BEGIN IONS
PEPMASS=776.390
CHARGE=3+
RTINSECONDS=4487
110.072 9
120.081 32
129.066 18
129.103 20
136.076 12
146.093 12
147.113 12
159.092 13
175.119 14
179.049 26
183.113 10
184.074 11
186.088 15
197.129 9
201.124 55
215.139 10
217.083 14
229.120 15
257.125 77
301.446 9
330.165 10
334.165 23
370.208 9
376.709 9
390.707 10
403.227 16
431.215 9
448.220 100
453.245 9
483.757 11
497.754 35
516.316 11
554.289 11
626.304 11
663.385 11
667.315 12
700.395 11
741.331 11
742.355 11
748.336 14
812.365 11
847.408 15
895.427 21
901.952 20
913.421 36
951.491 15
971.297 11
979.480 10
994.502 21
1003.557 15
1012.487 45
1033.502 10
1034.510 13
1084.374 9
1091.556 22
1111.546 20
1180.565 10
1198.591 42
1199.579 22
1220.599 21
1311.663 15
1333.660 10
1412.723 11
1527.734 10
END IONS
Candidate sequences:
1. AGQLTSELDTLSVVTADHSHVF (confident)
Chemical formula: C101H159N27O36
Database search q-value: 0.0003
Protein match: Intestinal-type alkaline phosphatase isoform X1 (alpi.2, A0AC58IF05)
Protein positions: 369-390
Organism: Danio rerio
Measured neutral mass: 2326.148 Da
Termini: one end was not made by the enzyme
Order not fixed by the main ion series: A1-G2, T5-L8, H18-F22
Peak identities:
257.13 → b3
1012.49 → y9
1198.59 → y11
913.42 → y8
120.08 → immonium F
1199.58 → b12-NH3
1091.56 → y20-NH3 2+
1111.55 → y10
129.07 → b2
1311.66 → y12
812.37 → y7
626.30 → y5
741.33 → y6
1412.72 → y13
330.17 → int(SEL)
1180.57 → y11-H2O
1527.73 → y14
979.48 → y18 2+
453.25 → b5-H2O
110.07 → immonium H
370.21 → b4
431.22 → int(LTSE)

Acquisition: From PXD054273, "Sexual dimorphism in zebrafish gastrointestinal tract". Source organism: Danio rerio. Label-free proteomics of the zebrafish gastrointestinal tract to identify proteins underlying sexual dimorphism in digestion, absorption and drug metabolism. Recorded for this sample: material: gastrointestinal tract. The digesting enzyme was trypsin. Spectra were recorded on Q Exactive HF using HCD fragmentation.